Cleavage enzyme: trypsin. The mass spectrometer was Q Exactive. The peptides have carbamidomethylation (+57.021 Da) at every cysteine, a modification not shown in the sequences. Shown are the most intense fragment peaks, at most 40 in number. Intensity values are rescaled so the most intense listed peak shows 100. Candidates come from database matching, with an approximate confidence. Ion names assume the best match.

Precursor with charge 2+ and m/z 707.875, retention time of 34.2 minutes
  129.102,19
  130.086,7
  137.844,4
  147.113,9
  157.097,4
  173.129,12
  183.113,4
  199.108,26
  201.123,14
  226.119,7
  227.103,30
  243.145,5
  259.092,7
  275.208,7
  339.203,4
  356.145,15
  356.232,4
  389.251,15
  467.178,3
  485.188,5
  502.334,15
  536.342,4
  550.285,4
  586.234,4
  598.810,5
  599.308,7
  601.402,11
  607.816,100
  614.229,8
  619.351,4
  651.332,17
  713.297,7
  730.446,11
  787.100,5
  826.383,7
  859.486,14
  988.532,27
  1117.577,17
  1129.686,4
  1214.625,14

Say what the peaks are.
147.11 -> y1, 275.21 -> y2, 389.25 -> y3, 502.33 -> y4, 601.40 -> y5, 730.45 -> y6, 859.49 -> y7, 988.53 -> y8, 1117.58 -> y9, 1214.63 -> y10, 607.82 -> y10++, 651.33 -> y11++, 201.12 -> b2, 129.10 -> y1-H2O, 130.09 -> y1-NH3, 550.29 -> y9-H2O++, 598.81 -> y10-H2O++, 599.31 -> y10-NH3++, 183.11 -> b2-H2O, 173.13 -> a2, 199.11 -> internal-PE-CO, 227.10 -> internal-PE, 243.15 -> internal-NK, 259.09 -> internal-EE, 356.15 -> internal-PEE, 356.23 -> internal-LNK, 485.19 -> internal-PEEE, 614.23 -> internal-PEEEE, 713.30 -> internal-PEEEEV

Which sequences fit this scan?
LSPEEEEVLNKK [99%]

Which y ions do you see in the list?
y1, y2, y3, y4, y5, y6, y7, y8, y9, y10 and y11.